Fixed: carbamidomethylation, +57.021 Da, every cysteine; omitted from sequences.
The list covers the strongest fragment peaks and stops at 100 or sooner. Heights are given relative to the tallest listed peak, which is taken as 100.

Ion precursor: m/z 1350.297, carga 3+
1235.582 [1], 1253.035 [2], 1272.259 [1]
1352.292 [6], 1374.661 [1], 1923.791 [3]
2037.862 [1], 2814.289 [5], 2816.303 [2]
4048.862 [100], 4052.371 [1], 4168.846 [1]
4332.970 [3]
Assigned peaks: precursor = 4048.862 | y24 = 2814.289 | y16 = 1923.791 | y21^2 = 1253.035 | y33^3 = 1272.259 | b11 = 1235.582
Top hit: YASICQQN(deam)GIVPIVEPEILPDGDHDLSCCQYVTEK
Estimated confidence: possible

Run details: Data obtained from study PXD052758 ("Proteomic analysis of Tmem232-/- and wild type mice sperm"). The sample is from Mus musculus. The sample: material: sperm from caudal epididymis; time: 8 weeks old; multiplexed genotypes: Tmem232 knockout and wild type. Protein cleavage by trypsin. The data come from timsTOF Pro. Multiply charged fragments may be listed at their singly charged m/z, since the data were charge-deconvoluted.